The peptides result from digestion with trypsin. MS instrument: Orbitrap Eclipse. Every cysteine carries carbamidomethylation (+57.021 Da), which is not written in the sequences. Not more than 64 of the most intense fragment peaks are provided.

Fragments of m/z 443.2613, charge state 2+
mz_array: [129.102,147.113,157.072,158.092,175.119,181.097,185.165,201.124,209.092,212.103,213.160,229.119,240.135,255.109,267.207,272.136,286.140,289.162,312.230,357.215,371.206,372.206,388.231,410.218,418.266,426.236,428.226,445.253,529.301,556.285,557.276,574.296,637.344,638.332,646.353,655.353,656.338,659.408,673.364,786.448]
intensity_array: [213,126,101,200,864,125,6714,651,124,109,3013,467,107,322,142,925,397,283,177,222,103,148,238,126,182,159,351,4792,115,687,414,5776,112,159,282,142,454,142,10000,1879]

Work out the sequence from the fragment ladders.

The 2+ precursor at m/z 443.2613 corresponds to a neutral mass of 884.508 Da.

y-ion ladder, read starting at the C-terminus, from H2O plus a proton (19.018):
y1 175.119: +156.101 = R
y2 289.162: +114.043 = N
y3 388.231: +99.069 = V
y4 445.253: +57.022 = G
y5 574.296: +129.043 = E
y6 673.364: +99.068 = V
y7 786.448: +113.084 = L/I
Delta (MH+ - last y): 99.07 = V

b ladder as read from the N-terminus, with a proton (1.007) as the base:
b2 213.160: +212.153 = tentatively L/I + V, order unknown
b3 312.230: +99.070 = V

Peptide matched to the spectrum: VLVEGVNR, computed mass 884.508 Da. These steps cannot tell L from I.

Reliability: 0.99
Fragment matches: 175.12 is y1+ | 289.16 is y2+ | 388.23 is y3+ | 445.25 is y4+ | 574.30 is y5+ | 673.36 is y6+ | 786.45 is y7+ | 213.16 is b2+ | 312.23 is b3+ | 158.09 is y1-NH3+ | 272.14 is y2-NH3+ | 371.21 is y3-NH3+ | 428.23 is y4-NH3+ | 556.29 is y5-H2O+ | 655.35 is y6-H2O+ | 656.34 is y6-NH3+ | 185.17 is a2+ | 201.12 is int VE-CO | 229.12 is int VE | 286.14 is int VEG